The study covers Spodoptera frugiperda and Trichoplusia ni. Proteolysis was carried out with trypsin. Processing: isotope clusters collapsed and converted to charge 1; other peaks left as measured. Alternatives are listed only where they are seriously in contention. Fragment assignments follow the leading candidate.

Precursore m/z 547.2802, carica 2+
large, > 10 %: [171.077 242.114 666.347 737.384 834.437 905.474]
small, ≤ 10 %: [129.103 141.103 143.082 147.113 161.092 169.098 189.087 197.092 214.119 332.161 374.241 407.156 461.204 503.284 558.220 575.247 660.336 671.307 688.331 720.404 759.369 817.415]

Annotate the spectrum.
147.11 [y(1)+], 374.24 [y(3)+], 503.28 [y(4)+], 666.35 [y(5)+], 737.38 [y(6)+], 834.44 [y(7)+], 905.47 [y(8)+], 189.09 [b(2)+], 129.10 [y(1)-H2O+], 817.42 [y(7)-NH3+], 171.08 [b(2)-H2O+], 242.11 [b(3)-H2O+], 161.09 [a(2)+], 141.10 [internal-AP-CO], 169.10 [internal-AP], 332.16 [internal-PAY], 407.16 [internal-YEN], 461.20 [internal-PAYE], 575.25 [internal-PAYEN], 688.33 [internal-PAYENI]

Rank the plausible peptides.
1. STAPAYENIK, probability 0.99

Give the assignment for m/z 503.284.
The signal at m/z 503.284 is annotated y(4)+: the last 4 residues (ENIK), charge 1+.